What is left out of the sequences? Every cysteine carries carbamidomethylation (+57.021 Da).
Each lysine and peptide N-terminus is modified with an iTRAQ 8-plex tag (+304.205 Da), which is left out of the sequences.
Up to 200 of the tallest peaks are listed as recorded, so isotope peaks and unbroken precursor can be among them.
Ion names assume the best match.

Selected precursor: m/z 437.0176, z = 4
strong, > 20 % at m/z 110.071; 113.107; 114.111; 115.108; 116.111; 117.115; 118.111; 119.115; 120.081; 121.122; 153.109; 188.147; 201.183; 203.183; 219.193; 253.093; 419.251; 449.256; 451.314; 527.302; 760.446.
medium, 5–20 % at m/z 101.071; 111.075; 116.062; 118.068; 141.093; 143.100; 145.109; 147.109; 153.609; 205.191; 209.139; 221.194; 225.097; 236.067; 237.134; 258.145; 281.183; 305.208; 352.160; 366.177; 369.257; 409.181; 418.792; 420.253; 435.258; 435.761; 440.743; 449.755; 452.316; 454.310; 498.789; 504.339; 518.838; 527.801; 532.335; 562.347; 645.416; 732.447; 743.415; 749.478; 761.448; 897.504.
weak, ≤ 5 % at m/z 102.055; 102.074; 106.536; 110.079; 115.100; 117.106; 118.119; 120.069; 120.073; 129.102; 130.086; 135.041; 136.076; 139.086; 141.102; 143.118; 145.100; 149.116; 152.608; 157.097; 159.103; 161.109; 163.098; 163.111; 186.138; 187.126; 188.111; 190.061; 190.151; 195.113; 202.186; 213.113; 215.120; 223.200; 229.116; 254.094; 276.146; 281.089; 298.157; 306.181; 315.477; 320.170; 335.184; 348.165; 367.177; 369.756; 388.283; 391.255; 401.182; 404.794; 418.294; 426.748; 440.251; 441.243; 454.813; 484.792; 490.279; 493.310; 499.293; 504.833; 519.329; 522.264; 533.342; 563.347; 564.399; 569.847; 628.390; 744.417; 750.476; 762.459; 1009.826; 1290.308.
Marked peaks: y1 at 451.314, y4 at 749.478, y6^2 at 493.310, b1 at 419.251, b2 at 532.335, b3 at 645.416, b4 at 760.446, b5 at 897.504, b5^2 at 449.256, b6^2 at 498.789, b7^2 at 527.302, y2-NH3 at 562.347, y4-NH3 at 732.447, y6-NH3^2 at 484.792, b3-NH3 at 628.390, b4-NH3 at 743.415, b5-H2O^2 at 440.251, b5-NH3^2 at 440.743, b6-NH3^2 at 490.279, a1 at 391.255, a2 at 504.339, int(VG-CO) at 129.102, int(VG) at 157.097, int(HV-CO) at 209.139, int(DH-CO) at 225.097, int(LD) at 229.116, int(HV) at 237.134, int(DH) at 253.093, int(DHV) at 352.160, int(LDH) at 366.177, int(DHVG) at 409.181, imm Q at 101.071, imm H at 110.071, reporter ion at 113.107, reporter ion at 114.111, reporter ion at 115.108, reporter ion at 116.111, reporter ion at 117.106, reporter ion at 117.115, reporter ion at 118.111, reporter ion at 118.119, reporter ion at 119.115, reporter ion at 121.122, imm Q M+1 at 102.074, imm H M+1 at 111.075, int(DH) M+1 at 254.094, int(LDH) M+1 at 367.177, b1 M+1 at 420.253, b5-NH3^2 M+1 at 441.243, b5^2 M+1 at 449.755, y1 M+1 at 452.316, b6^2 M+1 at 499.293, b7^2 M+1 at 527.801, b2 M+1 at 533.342, y2-NH3 M+1 at 563.347, b4-NH3 M+1 at 744.417, y4 M+1 at 750.476, b4 M+1 at 761.448
Peptide call: NLLDHVGLQK
Estimated probability: 99%
Modifications: only the fixed ones; Backbone bonds with an ion: 8 of 9; Protein match: UDP-glucose 6-dehydrogenase (PCOR1329_LOCUS30423, A0ABN9SKV3); Measured neutral mass: 1744.041 Da; Stretches of unproven order: L8-Q9

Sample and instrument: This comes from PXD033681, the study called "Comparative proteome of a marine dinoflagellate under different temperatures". In terms of species, the sample is from Prorocentrum donghaiense. Sample details: material: cells; medium: K medium in filtered seawater (30 psu); itraq mix: 19, 22, 25 and 28 °C, two biological replicates each. Cleavage enzyme: trypsin. Fragmentation by HCD; spectra measured on Q Exactive.